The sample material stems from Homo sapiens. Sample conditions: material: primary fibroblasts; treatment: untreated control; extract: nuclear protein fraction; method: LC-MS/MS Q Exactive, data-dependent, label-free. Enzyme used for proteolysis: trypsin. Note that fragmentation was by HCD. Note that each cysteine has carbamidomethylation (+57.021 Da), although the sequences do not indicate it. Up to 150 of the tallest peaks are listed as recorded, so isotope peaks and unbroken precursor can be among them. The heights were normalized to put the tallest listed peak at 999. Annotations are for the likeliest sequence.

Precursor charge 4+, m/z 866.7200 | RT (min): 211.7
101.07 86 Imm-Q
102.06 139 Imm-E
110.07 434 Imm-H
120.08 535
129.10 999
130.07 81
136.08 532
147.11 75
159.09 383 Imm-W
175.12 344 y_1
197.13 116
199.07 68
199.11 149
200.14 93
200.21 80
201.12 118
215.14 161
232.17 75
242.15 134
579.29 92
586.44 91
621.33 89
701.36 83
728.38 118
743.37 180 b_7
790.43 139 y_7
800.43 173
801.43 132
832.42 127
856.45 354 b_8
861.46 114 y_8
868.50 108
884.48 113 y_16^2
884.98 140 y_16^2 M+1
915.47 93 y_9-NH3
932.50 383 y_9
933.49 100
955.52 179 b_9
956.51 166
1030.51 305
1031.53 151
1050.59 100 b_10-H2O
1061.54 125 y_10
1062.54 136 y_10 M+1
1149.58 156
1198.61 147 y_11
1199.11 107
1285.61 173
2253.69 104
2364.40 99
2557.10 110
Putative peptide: KVQSDGQIVLVDDWIKLQISHEAAACITGLR
Probability: 0.90
Chemical formula: C152H251N43O47S
Precursor error: +6.2 ppm
Protein's organism: Homo sapiens